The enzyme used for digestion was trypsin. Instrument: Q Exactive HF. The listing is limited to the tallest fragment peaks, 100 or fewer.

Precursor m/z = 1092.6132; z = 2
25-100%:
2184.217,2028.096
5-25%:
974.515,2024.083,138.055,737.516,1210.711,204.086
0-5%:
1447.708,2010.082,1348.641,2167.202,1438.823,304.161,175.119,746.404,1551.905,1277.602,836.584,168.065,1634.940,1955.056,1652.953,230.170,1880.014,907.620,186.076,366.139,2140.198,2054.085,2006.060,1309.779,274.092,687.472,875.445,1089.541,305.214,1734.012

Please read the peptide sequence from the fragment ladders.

The precursor sits at m/z 1092.6132 with charge 2+, so the neutral mass is 2183.212 Da.

Here is the y series, read from the C-terminus and starting from water plus a proton (19.018):
y1 175.119: +156.101 = R
y2 304.161: +129.042 = E
y? 746.404: +442.243 = a stretch that the mass alone does not identify
y? 875.445: +129.041 = E
y? 974.515: +99.070 = V
y? 1089.541: +115.026 = D
y? 1277.602: +188.061 = a gap (could be G + M, or S + T, in either order)
y? 1348.641: +71.039 = A
y? 1447.708: +99.067 = V
End of the y ladder to MH+: 736.51 = K(+304.21) with the terminal +304.21

b fragments, read from the N-terminus, starting with one proton (1.007):
b1 737.516: +736.509 = K(+304.21) with the terminal +304.21
b2 836.584: +99.068 = V
b3 907.620: +71.036 = A
b? 1210.711: +303.091 = a stretch that the mass alone does not identify
b? 1309.779: +99.068 = V
b? 1438.823: +129.044 = E
b? 1551.905: +113.082 = L/I
b? 1652.953: +101.048 = T

Joining the ladders at b 1652.953 and y 304.161: 228.11 = a gap (could be D + L/I, or E + V, or M + P, in either order)

Putting the steps together: [TMTpro]-K[TMTpro]VA<gap 188.061>DVELT<gap 228.11>ER. This is not a full sequence. Leu and Ile weigh the same, so both are written L.

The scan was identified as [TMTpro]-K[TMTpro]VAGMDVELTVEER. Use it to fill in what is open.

GM weighs 188.062, for the gap of 188.061.
VE weighs 228.111, for the gap of 228.11.
Its calculated mass is 2183.212 Da, and the precursor gives 2183.212.

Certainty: 0.99
Interpreted peaks:
| m/z | ion |
|---|---|
| 2184.22 | precursor+ |
| 974.52 | y8+ |
| 737.52 | b1+ |
| 1210.71 | b6+ |
| 1447.71 | y13+ |
| 1348.64 | y12+ |
| 1438.82 | b8+ |
| 304.16 | y2+ |
| 175.12 | y1+ |
| 746.40 | y6+ |
| 1551.91 | b9+ |
| 1277.60 | y11+ |
| 836.58 | b2+ |
| 1634.94 | b10-H2O+ |
| 1652.95 | b10+ |
| 907.62 | b3+ |
| 1309.78 | b7+ |
| 875.45 | y7+ |
| 1089.54 | y9+ |
| 305.21 | intact tag |
| 1734.01 | b11-H2O+ |